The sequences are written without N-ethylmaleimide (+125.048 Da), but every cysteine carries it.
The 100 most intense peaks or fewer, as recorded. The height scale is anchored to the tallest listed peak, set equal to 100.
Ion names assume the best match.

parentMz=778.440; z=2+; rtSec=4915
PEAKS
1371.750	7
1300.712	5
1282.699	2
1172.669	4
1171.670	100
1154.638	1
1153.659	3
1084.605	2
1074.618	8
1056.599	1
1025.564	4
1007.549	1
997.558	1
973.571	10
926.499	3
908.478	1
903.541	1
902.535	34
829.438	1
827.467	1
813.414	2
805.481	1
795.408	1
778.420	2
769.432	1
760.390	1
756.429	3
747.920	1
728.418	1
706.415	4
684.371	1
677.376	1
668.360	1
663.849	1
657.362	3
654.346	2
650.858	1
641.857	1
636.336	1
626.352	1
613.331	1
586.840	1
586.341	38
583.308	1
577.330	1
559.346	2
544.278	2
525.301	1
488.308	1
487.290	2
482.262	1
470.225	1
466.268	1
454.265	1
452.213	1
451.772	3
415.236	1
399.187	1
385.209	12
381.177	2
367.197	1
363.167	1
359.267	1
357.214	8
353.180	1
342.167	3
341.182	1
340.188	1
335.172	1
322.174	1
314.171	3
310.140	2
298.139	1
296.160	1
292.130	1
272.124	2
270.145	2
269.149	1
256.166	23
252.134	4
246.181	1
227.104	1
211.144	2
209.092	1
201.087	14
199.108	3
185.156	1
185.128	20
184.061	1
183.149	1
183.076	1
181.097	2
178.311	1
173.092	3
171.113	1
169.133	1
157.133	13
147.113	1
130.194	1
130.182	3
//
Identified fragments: 147.113: y1, 246.181: y2, 359.267: y3, 488.308: y4, 559.346: y5, 706.415: y6, 805.481: y7, 902.535: y8, 451.772: y8++, 973.571: y9, 487.290: y9++, 1074.618: y10, 1171.670: y11, 586.341: y11++, 1300.712: y12, 650.858: y12++, 1371.750: y13, 185.128: b2, 256.166: b3, 385.209: b4, 482.262: b5, 583.308: b6, 654.346: b7, 1056.599: y10-H2O, 1153.659: y11-H2O, 1154.638: y11-NH3, 577.330: y11-H2O++, 1282.699: y12-H2O, 641.857: y12-H2O++, 677.376: y13-H2O++, 367.197: b4-H2O, 636.336: b7-H2O, 157.133: a2, 357.214: a4, 454.265: a5, 626.352: a7, 769.432: precursor-H2O++, 171.113: int(PT-CO), 173.092: int(TA), 181.097: int(PT-H2O), 183.076: int(AE-H2O), 199.108: int(PT), 201.087: int(AE), 209.092: int(EP-H2O), 227.104: int(EP), 252.134: int(PTA-H2O), 270.145: int(PTA), 296.160: int(LAE-H2O), 298.139: int(AEP), 314.171: int(LAE), 399.187: int(AEPT), 415.236: int(APVF), 466.268: int(PTAPV), 544.278: int(PVFAE), 613.331: int(PTAPVF), 657.362: int(PVFAEL), 586.840: y11++ isotope, 903.541: y8 isotope, 1172.669: y11 isotope
First choice: ALAEPTAPVFAELVK, confident
Elemental formula: C73H118N16O21; Theoretical neutral mass: 1554.8657 Da; Bond coverage: 13 of 14; Precursor neutral mass: 1554.865 Da

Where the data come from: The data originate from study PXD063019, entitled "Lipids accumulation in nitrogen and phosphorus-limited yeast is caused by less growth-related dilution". Organisms in this study: Yarrowia lipolytica and Rhodotorula toruloides. Peptides were produced with trypsin as the protease. Fragmentation = HCD.